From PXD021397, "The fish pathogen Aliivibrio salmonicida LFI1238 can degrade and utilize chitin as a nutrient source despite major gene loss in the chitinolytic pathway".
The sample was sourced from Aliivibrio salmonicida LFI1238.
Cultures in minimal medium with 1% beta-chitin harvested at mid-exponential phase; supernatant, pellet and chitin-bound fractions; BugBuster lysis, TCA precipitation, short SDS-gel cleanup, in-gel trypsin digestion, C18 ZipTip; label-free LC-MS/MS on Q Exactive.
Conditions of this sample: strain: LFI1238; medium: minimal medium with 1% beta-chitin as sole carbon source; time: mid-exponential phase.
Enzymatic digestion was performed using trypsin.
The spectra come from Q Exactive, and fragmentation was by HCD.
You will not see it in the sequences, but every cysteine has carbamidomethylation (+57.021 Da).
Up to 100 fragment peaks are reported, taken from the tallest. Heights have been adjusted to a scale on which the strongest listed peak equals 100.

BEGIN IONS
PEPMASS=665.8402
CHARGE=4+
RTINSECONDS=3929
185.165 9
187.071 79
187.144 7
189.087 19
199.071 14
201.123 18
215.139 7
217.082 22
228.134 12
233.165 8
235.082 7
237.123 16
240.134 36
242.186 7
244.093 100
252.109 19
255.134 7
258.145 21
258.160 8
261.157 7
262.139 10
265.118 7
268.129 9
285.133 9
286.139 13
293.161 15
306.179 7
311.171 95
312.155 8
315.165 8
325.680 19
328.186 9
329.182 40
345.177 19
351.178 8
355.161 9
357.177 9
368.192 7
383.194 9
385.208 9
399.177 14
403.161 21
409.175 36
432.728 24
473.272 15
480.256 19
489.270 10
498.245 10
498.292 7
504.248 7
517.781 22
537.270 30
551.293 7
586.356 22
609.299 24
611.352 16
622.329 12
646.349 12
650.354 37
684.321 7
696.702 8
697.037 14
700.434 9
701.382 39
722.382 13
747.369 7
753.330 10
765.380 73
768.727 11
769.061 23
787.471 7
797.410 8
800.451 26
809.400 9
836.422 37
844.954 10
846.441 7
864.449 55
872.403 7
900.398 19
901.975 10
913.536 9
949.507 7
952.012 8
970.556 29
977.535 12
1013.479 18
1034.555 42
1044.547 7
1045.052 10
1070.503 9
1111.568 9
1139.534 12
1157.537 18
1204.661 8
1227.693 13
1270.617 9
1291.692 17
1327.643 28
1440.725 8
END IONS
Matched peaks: [(262.139, "y2"), (409.175, "y3"), (537.270, "y4"), (650.354, "y5"), (325.680, "y5^2"), (765.380, "y6"), (383.194, "y6^2"), (864.449, "y7"), (432.728, "y7^2"), (977.535, "y8"), (489.270, "y8^2"), (1034.555, "y9"), (517.781, "y9^2"), (1204.661, "y11"), (1291.692, "y12"), (646.349, "y12^2"), (844.954, "y15^2"), (901.975, "y16^2"), (1044.547, "y18^2"), (696.702, "y18^3"), (768.727, "y20^3"), (187.071, "b2"), (244.093, "b3"), (357.177, "b4"), (345.177, "y3-CH4SO"), (473.272, "y4-CH4SO"), (586.356, "y5-CH4SO"), (701.382, "y6-CH4SO"), (747.369, "y6-H2O"), (800.451, "y7-CH4SO"), (846.441, "y7-H2O"), (913.536, "y8-CH4SO"), (970.556, "y9-CH4SO"), (1227.693, "y12-CH4SO"), (329.182, "a4"), (228.134, "int(GLG)"), (240.134, "int(GLS-H2O)"), (258.145, "int(GLS)"), (286.139, "int(DGL)"), (315.165, "int(SGLG)"), (328.186, "int(LVD)"), (351.178, "int(VNH)"), (385.208, "int(GLVD)"), (399.177, "int(NHF)"), (403.161, "int(SEW)"), (498.245, "int(VNHF)"), (504.248, "int(DLKM(+15.99))"), (697.037, "y18^3+i"), (769.061, "y20^3+i"), (1045.052, "y18^2+i")]
Candidate: ADGLSEWVNHFISGLGLVDLKM(+15.99)DK
Conf.: very high, 99%
Runners-up: n/a
Mods: oxidation on M22
Molecular formula: C119H186N30O37S
Theoretical neutral mass: 2659.3316 Da
Mass error: +0.0 ppm
Explained intensity: 62%
Bonds covered: 16 of 23
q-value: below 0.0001
Source protein: UPF0149 protein VSAL_I2539 (VSAL_I2539, B6EKP3)
Location: 102-125
Observed mass: 2659.332 Da
Residues whose order the peaks leave open: A1-D2, S5-E6, W7-V8, H10-I12, G14-L15, D23-K24